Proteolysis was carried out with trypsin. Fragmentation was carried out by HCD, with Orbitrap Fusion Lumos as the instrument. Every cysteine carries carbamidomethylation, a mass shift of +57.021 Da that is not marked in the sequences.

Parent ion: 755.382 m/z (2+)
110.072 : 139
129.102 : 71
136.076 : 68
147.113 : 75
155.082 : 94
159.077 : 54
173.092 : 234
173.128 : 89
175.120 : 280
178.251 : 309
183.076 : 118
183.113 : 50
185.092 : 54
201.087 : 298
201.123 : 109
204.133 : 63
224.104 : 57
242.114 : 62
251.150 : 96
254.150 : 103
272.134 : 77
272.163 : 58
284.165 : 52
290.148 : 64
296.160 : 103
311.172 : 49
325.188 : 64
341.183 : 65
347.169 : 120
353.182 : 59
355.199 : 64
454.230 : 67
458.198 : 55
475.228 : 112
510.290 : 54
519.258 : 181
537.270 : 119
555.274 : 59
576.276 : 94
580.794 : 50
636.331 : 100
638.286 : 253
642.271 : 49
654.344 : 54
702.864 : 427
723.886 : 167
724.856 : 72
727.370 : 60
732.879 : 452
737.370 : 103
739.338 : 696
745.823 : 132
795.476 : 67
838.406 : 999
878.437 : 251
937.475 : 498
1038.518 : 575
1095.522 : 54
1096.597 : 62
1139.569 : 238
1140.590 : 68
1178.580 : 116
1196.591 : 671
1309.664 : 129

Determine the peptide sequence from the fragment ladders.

Precursor: m/z 755.382; charge: 2+; neutral mass: 1508.749 Da.

y ions: C-terminus first, starting mass water plus a proton (19.018):
y1 175.120: +156.102 = R
y2 290.148: +115.028 = D
y3 347.169: +57.021 = G
y4 475.228: +128.059 = Q
y5 638.286: +163.058 = Y
y6 739.338: +101.052 = T
y7 838.406: +99.068 = V
y8 937.475: +99.069 = V
y9 1038.518: +101.043 = T
y10 1139.569: +101.051 = T
y11 1196.591: +57.022 = G
y12 1309.664: +113.073 = L/I
Gap between the last y ion and the whole peptide (MH+): 200.09 = a mass that would fit A + E

These steps get as far as {200.09}LGTTVVTYQGDR, leaving the gaps open. Read L as L or I.

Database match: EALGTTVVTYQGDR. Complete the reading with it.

200.09 Da is EA, whose residues add up to 200.080.
Its calculated mass is 1508.747 Da, and the precursor gives 1508.749.

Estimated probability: 0.99
Ions assigned:
- y7, 838.406
- y6, 739.338
- y11, 1196.591
- y9, 1038.518
- y8, 937.475
- b2, 201.087
- y1, 175.120
- y5, 638.286
- y10, 1139.569
- a2, 173.092
- y12, 1309.664
- y3, 347.169
- b2-H2O, 183.076
- y11-H2O, 1178.580
- y4, 475.228
- TV internal, 201.123
- LGT-H2O internal, 254.150
- b3-H2O, 296.160
- TV-CO internal, 173.128
- y2-H2O, 272.134
- imm(Y), 136.076
- b5-H2O, 454.230
- y2, 290.148
- b6-H2O, 555.274
- b4-H2O, 353.182
- LGT internal, 272.163
- y4-NH3, 458.198
- b7-H2O, 654.344
- GT internal, 159.077
- TV-H2O internal, 183.113